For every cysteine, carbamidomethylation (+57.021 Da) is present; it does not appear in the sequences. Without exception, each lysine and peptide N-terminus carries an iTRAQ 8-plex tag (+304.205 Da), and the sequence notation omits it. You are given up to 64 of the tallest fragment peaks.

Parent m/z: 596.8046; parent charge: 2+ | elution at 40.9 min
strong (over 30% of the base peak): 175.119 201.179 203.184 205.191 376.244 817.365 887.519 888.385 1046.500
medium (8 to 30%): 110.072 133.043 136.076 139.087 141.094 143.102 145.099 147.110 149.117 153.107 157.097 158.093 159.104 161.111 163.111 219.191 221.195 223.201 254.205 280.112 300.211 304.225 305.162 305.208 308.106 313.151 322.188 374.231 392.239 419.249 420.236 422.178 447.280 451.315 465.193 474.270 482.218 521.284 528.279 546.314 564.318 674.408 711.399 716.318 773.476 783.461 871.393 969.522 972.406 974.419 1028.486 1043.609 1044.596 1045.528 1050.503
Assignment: ATSFCFR
P(correct): 0.99
Formula: C46[13C]7H81N14[15N]O14S | Error: -5.6 ppm | Matched intensity: 17% | Order not shown by the fragments: S3-F4
Fragment annotation: imm C(cam) 133.043, y1-NH3 158.093, y1 175.119, y2-NH3 305.162, y2 322.188, y3-NH3 465.193, y3 482.218, b3-H2O 546.314, b4 711.399, y5 716.318, y6 817.365

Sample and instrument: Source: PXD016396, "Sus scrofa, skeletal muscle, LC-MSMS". Derived from Sus scrofa domesticus. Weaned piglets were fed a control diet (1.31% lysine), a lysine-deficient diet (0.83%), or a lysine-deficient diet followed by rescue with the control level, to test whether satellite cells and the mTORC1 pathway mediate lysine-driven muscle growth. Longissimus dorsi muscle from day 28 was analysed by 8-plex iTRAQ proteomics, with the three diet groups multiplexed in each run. Conditions of this sample: run type: fraction series; strain: Duroc x Landrace x Large White crossbred; material: longissimus dorsi skeletal muscle; multiplexed diets: control (1.31% lysine), lysine deficiency (0.83% lysine), lysine rescue, pooled reference; fraction: 10. The digest was prepared with trypsin. The fragmentation method was HCD, and the measurements were made on Orbitrap Fusion.